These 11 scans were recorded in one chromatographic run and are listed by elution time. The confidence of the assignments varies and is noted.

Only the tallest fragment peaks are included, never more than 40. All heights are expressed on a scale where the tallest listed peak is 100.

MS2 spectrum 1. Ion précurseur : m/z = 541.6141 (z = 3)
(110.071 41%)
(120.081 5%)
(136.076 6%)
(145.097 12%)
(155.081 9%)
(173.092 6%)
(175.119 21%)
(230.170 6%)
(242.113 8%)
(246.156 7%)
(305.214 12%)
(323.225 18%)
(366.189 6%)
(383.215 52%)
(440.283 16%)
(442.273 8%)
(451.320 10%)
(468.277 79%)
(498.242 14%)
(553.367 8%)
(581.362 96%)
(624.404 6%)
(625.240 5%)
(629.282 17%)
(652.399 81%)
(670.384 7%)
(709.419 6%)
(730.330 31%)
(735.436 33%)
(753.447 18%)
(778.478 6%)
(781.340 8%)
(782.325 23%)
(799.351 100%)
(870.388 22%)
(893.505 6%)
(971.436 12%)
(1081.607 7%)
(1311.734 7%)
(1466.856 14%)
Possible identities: {"[+304.2071]-YLATAS[-18.0106]TMDHAR": 0.90}
Explained peaks:
  175.119 y1
  246.156 y2
  383.215 y3
  498.242 y4
  629.282 y5
  730.330 y6
  799.351 y7
  870.388 y8
  971.436 y9
  468.277 b1
  581.362 b2
  652.399 b3
  753.447 b4
  893.505 b6
  366.189 y3-NH3
  781.340 y7-H2O
  782.325 y7-NH3
  735.436 b4-H2O
  440.283 a1
  553.367 a2
  624.404 a3
  145.097 internal AT-CO
  155.081 internal AT-H2O
  173.092 internal AT
  242.113 internal TAS[-18.0106]
  110.071 imm(H)
  136.076 imm(Y)
  305.214 cleaved tag

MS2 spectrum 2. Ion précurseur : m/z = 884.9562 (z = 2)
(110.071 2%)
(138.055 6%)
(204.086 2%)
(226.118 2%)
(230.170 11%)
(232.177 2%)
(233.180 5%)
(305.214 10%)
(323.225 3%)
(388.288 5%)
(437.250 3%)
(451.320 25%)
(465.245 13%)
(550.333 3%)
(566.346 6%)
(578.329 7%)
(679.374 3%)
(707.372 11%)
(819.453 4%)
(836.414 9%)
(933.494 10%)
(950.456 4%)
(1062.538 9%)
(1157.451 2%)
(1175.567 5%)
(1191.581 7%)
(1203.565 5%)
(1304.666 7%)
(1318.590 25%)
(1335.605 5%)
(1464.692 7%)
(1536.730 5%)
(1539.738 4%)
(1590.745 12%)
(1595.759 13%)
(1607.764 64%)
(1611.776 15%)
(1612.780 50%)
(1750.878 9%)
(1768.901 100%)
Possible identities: {"[+304.2071]-C[+57.0215]LEENN[-17.0265]GVDK[+304.2071]": 0.35, "[+304.2071]-C[+57.0215]IEENN[-17.0265]GVDK[+304.2071]": 0.35}
Leucine and isoleucine cannot be told apart here.
Explained peaks under the best match:
  451.320 y1
  566.346 y2
  819.453 y5
  933.494 y6
  1062.538 y7
  1191.581 y8
  1304.666 y9
  465.245 b1
  578.329 b2
  707.372 b3
  836.414 b4
  950.456 b5
  1203.565 b8
  1318.590 b9
  437.250 a1
  550.333 a2
  679.374 a3
  1175.567 a8
  1768.901 precursor
  305.214 cleaved tag

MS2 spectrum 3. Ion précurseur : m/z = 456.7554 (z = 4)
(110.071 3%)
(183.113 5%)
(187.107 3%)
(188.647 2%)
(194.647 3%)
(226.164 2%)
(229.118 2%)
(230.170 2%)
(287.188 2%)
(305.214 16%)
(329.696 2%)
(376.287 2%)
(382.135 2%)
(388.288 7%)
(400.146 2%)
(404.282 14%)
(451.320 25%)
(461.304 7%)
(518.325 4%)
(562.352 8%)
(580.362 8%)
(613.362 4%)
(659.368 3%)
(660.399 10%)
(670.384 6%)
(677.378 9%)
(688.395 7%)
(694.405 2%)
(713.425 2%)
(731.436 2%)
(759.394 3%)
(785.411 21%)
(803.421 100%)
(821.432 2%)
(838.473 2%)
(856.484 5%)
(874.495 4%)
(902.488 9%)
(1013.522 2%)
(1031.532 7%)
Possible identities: {"[+304.2071]-VGGT[-18.0106]SDVEVNEK[+304.2071]": 0.50, "[+304.2071]-VGGTS[-18.0106]DVEVNEK[+304.2071]": 0.35}
Too few site-determining ions to place the modification firmly.
Explained peaks under the best match:
  451.320 y1
  226.164 y1++
  580.362 y2
  694.405 y3
  404.282 b1
  461.304 b2
  518.325 b3
  688.395 b5
  803.421 b6
  902.488 b7
  1031.532 b8
  562.352 y2-H2O
  677.378 y3-NH3
  670.384 b5-H2O
  785.411 b6-H2O
  1013.522 b8-H2O
  376.287 a1
  660.399 a5
  874.495 a7
  229.118 internal VE
  305.214 cleaved tag

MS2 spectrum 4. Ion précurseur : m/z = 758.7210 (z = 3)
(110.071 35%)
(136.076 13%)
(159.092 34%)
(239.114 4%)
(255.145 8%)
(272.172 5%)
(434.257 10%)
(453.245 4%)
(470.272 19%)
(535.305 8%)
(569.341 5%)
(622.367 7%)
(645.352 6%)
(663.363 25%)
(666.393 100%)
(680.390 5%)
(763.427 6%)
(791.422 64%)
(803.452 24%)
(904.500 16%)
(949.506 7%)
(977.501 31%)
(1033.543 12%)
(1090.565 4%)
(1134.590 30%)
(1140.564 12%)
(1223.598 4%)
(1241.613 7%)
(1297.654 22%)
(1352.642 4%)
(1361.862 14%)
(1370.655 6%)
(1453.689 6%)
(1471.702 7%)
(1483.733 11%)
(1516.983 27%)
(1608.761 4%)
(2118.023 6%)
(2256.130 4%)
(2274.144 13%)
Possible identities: {"[+304.2071]-ETQQWYTETHPVPTPR": 0.99}
Explained peaks:
  272.172 y2
  470.272 y4
  569.341 y5
  666.393 y6
  803.452 y7
  904.500 y8
  1033.543 y9
  1134.590 y10
  1297.654 y11
  1483.733 y12
  434.257 b1
  535.305 b2
  663.363 b3
  791.422 b4
  977.501 b5
  1140.564 b6
  1241.613 b7
  1370.655 b8
  1471.702 b9
  1608.761 b10
  255.145 y2-NH3
  453.245 y4-NH3
  645.352 b3-H2O
  1223.598 b7-H2O
  1352.642 b8-H2O
  1453.689 b9-H2O
  763.427 a4
  949.506 a5
  2274.144 precursor
  239.114 internal TH
  110.071 imm(H)
  136.076 imm(Y)
  159.092 imm(W)

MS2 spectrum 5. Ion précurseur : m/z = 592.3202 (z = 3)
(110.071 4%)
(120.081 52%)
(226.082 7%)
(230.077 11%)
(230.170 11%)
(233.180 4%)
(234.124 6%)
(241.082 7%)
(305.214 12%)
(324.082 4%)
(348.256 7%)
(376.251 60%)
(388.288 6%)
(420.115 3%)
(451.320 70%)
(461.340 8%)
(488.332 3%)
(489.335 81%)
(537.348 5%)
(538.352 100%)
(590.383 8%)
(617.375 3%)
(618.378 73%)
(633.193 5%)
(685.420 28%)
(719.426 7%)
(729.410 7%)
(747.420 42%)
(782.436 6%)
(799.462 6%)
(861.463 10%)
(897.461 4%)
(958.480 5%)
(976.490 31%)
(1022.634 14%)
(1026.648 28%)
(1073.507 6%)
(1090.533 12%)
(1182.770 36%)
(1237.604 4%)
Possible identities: {"[+304.2071]-ALEENN[+0.9840]NFSK[+304.2071]": 0.50, "[+304.2071]-AIEENN[+0.9840]NFSK[+304.2071]": 0.50}
Leucine and isoleucine cannot be told apart here.
Explained peaks under the best match:
  451.320 y1
  538.352 y2
  685.420 y3
  799.462 y4
  376.251 b1
  489.335 b2
  618.378 b3
  747.420 b4
  861.463 b5
  976.490 b6
  1090.533 b7
  1237.604 b8
  782.436 y4-NH3
  897.461 y5-NH3
  729.410 b4-H2O
  958.480 b6-H2O
  1073.507 b7-NH3
  348.256 a1
  461.340 a2
  590.383 a3
  719.426 a4
  230.077 internal NN[+0.9840]
  120.081 imm(F)
  305.214 cleaved tag

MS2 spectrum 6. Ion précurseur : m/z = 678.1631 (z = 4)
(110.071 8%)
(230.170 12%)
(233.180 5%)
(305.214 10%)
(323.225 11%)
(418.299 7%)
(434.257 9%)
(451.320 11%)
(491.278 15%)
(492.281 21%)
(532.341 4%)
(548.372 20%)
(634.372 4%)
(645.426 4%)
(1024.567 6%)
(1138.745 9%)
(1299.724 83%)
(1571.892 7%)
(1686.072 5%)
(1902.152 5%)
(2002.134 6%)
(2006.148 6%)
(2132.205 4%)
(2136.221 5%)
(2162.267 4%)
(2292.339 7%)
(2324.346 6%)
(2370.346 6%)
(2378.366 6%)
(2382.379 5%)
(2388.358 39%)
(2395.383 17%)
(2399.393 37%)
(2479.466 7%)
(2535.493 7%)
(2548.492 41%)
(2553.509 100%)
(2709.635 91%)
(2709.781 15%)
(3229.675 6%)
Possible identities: {"[+304.2071]-INLYTDK[+304.2071]DTGK[+304.2071]PK[+304.2071]": 0.90}
Explained peaks:
  451.320 y1
  548.372 y2
  1138.745 y5
  1686.072 y7
  1902.152 y9
  2292.339 y12
  418.299 b1
  532.341 b2
  645.426 b3
  1024.567 b6
  1571.892 b8
  2162.267 b11
  2709.635 precursor
  305.214 cleaved tag

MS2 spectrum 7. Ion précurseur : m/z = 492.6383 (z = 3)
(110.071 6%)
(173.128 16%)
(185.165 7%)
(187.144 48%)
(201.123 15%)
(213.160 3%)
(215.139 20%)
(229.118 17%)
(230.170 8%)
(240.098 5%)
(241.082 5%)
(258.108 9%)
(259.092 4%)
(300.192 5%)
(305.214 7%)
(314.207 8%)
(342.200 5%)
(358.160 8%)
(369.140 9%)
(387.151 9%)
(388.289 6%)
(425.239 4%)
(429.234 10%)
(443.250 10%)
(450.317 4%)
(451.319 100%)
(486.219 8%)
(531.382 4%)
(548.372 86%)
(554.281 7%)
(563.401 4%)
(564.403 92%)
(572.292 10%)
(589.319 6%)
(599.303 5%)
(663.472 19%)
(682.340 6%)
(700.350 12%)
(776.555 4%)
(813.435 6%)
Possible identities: {"TIVEEQLVLK[+304.2071]": 0.99}
Explained peaks:
  451.319 y1
  564.403 y2
  663.472 y3
  776.555 y4
  215.139 b2
  314.207 b3
  443.250 b4
  572.292 b5
  700.350 b6
  813.435 b7
  425.239 b4-H2O
  554.281 b5-H2O
  682.340 b6-H2O
  187.144 a2
  185.165 internal IV-CO
  201.123 internal VE-CO
  213.160 internal IV
  229.118 internal VE
  240.098 internal EQ-H2O
  241.082 internal EE-H2O
  258.108 internal EQ
  259.092 internal EE
  342.200 internal IVE
  358.160 internal VEE
  369.140 internal EEQ-H2O
  387.151 internal EEQ
  486.219 internal VEEQ
  305.214 cleaved tag

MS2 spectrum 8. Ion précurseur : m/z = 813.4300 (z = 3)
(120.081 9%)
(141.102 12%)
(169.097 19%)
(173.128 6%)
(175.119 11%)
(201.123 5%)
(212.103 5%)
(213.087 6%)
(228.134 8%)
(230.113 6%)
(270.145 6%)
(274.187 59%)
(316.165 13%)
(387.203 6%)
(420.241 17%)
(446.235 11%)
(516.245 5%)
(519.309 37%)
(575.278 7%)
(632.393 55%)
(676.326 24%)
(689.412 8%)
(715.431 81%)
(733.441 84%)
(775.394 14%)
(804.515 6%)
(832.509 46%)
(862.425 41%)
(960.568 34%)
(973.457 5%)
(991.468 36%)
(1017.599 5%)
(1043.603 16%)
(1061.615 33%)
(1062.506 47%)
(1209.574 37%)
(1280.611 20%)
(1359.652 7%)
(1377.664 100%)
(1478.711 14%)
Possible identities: {"[+304.2071]-DVITVQTPAFAESVTEGDVR": 0.99}
Explained peaks:
  175.119 y1
  274.187 y2
  446.235 y4
  575.278 y5
  676.326 y6
  775.394 y7
  862.425 y8
  991.468 y9
  1062.506 y10
  1209.574 y11
  1280.611 y12
  1377.664 y13
  1478.711 y14
  420.241 b1
  519.309 b2
  632.393 b3
  733.441 b4
  832.509 b5
  960.568 b6
  1061.615 b7
  973.457 y9-H2O
  1359.652 y13-H2O
  715.431 b4-H2O
  1043.603 b7-H2O
  804.515 a5
  141.102 internal PA-CO
  169.097 internal PA
  173.128 internal TV-CO
  201.123 internal TV
  212.103 internal QT-H2O
  228.134 internal VQ
  230.113 internal QT
  270.145 internal TPA
  316.165 internal PAF
  387.203 internal PAFA
  516.245 internal PAFAE
  120.081 imm(F)

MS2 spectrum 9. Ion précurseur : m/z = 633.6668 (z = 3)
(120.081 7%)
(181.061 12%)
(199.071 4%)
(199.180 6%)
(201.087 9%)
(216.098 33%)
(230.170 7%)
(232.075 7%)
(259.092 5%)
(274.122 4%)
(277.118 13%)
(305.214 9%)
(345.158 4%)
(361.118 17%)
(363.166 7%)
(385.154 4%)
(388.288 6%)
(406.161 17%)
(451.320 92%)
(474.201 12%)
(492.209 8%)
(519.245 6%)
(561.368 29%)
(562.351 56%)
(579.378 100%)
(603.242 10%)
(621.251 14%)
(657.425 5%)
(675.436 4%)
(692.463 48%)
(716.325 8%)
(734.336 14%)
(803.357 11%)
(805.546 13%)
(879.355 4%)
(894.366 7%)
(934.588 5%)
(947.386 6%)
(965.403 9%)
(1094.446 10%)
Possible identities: {"SQFEELC[+57.0215]AELLQK[+304.2071]": 0.99}
Explained peaks:
  451.320 y1
  579.378 y2
  692.463 y3
  805.546 y4
  934.588 y5
  216.098 b2
  363.166 b3
  492.209 b4
  621.251 b5
  734.336 b6
  894.366 b7
  965.403 b8
  1094.446 b9
  561.368 y2-H2O
  562.351 y2-NH3
  675.436 y3-NH3
  199.071 b2-NH3
  345.158 b3-H2O
  474.201 b4-H2O
  603.242 b5-H2O
  716.325 b6-H2O
  947.386 b8-H2O
  201.087 internal AE
  232.075 internal C[+57.0215]A
  259.092 internal EE
  274.122 internal LC[+57.0215]
  277.118 internal FE
  361.118 internal C[+57.0215]AE
  406.161 internal FEE
  519.245 internal FEEL
  120.081 imm(F)
  305.214 cleaved tag

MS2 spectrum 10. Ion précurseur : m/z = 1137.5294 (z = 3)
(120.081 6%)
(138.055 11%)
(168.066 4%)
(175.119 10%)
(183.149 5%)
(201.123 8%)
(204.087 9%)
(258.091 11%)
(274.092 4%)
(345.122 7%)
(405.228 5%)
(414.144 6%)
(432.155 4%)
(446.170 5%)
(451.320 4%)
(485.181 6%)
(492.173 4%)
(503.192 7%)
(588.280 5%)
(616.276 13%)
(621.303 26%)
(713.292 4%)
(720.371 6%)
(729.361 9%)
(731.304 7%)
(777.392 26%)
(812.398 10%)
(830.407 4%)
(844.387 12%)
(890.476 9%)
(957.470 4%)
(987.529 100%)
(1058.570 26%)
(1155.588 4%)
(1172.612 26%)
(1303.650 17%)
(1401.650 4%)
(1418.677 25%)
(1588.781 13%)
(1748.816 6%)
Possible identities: {"DIPC[+57.0215]SSALLTIDDNFC[+57.0215]GLDMNAPLGVSEMVR": 0.99}
Explained peaks:
  175.119 y1
  405.228 y3
  621.303 y5
  720.371 y6
  777.392 y7
  890.476 y8
  987.529 y9
  1058.570 y10
  1172.612 y11
  1303.650 y12
  1418.677 y13
  1588.781 y15
  1748.816 y16
  731.304 b7
  844.387 b8
  957.470 b9
  1401.650 b13
  1155.588 y11-NH3
  713.292 b7-H2O
  201.123 a2
  258.091 internal PC[+57.0215]
  345.122 internal PC[+57.0215]S
  432.155 internal PC[+57.0215]SS
  446.170 internal C[+57.0215]GLD
  492.173 internal DDNF
  503.192 internal PC[+57.0215]SSA
  616.276 internal PC[+57.0215]SSAL
  120.081 imm(F)

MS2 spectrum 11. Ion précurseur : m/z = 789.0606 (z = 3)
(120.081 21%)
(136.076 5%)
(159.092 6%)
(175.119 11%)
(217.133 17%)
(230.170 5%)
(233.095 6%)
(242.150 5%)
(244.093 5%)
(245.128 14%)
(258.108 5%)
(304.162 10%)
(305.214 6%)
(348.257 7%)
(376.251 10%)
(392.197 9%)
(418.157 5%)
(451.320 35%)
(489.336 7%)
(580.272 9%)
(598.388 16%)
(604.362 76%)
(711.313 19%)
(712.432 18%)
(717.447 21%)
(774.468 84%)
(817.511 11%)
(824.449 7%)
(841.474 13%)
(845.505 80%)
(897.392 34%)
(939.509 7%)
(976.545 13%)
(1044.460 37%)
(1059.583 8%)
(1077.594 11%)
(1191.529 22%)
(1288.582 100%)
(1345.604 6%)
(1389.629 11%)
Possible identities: {"[+304.2071]-ALDIGAMTPFFWMFEER": 0.99}
Explained peaks:
  175.119 y1
  304.162 y2
  580.272 y4
  711.313 y5
  897.392 y6
  1044.460 y7
  1191.529 y8
  1288.582 y9
  1389.629 y10
  376.251 b1
  489.336 b2
  604.362 b3
  717.447 b4
  774.468 b5
  845.505 b6
  976.545 b7
  1077.594 b8
  1059.583 b8-H2O
  348.257 a1
  817.511 a6
  217.133 internal PF-CO
  233.095 internal MT
  242.150 internal IGA
  245.128 internal PF
  392.197 internal PFF
  120.081 imm(F)
  159.092 imm(W)
  305.214 cleaved tag

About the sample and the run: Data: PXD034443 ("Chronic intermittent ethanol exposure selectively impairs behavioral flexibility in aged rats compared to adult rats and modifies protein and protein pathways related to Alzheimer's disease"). Sample from Rattus norvegicus. Experimental condition: material: hippocampus; time: young adult (8 weeks old at start); tmt mix: ethanol gavage and water gavage rats; fraction: 17. Proteolysis was carried out with trypsin. Acquisition was done on Q Exactive HF.